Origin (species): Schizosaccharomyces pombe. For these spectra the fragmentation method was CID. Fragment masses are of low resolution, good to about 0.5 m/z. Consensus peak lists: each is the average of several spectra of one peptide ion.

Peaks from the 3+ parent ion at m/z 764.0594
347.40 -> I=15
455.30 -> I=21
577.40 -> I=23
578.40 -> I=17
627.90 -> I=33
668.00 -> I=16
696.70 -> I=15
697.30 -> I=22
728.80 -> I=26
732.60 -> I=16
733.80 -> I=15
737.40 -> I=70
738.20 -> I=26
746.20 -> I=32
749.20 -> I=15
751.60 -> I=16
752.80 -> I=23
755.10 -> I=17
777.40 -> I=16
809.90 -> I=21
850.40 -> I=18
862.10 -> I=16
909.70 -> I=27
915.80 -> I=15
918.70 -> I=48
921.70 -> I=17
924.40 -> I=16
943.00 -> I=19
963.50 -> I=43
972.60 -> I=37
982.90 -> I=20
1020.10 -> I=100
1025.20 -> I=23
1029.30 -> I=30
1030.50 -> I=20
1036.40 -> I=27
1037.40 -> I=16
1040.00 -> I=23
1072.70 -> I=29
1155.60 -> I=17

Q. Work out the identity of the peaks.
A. [(455.30, "b4"), (577.40, "y5"), (627.90, "b11++"), (737.40, "y6"), (777.40, "b14++"), (850.40, "y7"), (918.70, "y16++"), (963.50, "b17-H2O++"), (972.60, "b17++"), (982.90, "y17++"), (1020.10, "b18-H2O++"), (1029.30, "b18++"), (1036.40, "y9"), (1037.40, "y9 isotope"), (1040.00, "y18++"), (1072.70, "b19++"), (1155.60, "b10")]

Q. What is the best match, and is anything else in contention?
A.
- VLLEPDFNLNVDAIC[Carbamidomethyl]ETLSK - 0.99

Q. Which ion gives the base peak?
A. m/z 1020.10 represents b18-H2O++, namely the first 18 residues (VLLEPDFNLNVDAICETL), charge 2+ after loss of water.

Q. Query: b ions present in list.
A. b4, b10, b11, b14, b17, b18 and b19.

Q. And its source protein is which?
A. Histidinol-phosphate aminotransferase (his3, P36605), residues 132 to 151.

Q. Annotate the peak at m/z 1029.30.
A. The ion at m/z 1029.30 is b18++, corresponding to the first 18 residues (VLLEPDFNLNVDAICETL), charge 2+.